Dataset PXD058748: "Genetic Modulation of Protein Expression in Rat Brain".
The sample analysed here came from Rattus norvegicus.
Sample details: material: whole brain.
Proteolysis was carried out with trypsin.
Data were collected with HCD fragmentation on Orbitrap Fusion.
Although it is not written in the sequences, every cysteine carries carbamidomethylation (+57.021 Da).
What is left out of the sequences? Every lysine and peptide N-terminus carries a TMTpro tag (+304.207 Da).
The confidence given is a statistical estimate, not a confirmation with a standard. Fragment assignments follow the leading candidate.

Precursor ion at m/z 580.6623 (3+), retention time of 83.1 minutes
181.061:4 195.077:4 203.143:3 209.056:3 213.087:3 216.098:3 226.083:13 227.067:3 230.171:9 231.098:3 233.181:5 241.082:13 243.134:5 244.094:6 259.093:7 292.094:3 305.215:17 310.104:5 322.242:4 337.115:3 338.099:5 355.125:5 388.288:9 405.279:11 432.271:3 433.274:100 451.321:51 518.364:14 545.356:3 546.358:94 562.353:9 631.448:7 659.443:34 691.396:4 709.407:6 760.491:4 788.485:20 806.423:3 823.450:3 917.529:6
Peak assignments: 451.32 y1 | 709.41 y3 | 823.45 y4 | 433.27 b1 | 546.36 b2 | 659.44 b3 | 788.49 b4 | 917.53 b5 | 562.35 y2-H2O | 691.40 y3-H2O | 806.42 y4-NH3 | 405.28 a1 | 518.36 a2 | 631.45 a3 | 760.49 a4 | 216.10 int EN-CO | 226.08 int EN-H2O | 231.10 int EE-CO | 241.08 int EE-H2O | 243.13 int LE | 244.09 int EN | 259.09 int EE | 305.22 cleaved tag
Interpretation: QLLEENEEK (confidence 99%)
Modified residues: only the fixed ones
Elemental formula: C63[13C]14H128N14[15N]4O26
Monoisotopic mass: 1738.9598 Da
Precursor error: +3.0 ppm
Share of listed intensity explained: 85%
Bonds covered: 7 of 8
Organism: Rattus norvegicus
Precursor neutral mass: 1738.965 Da
Order not shown by the fragments: none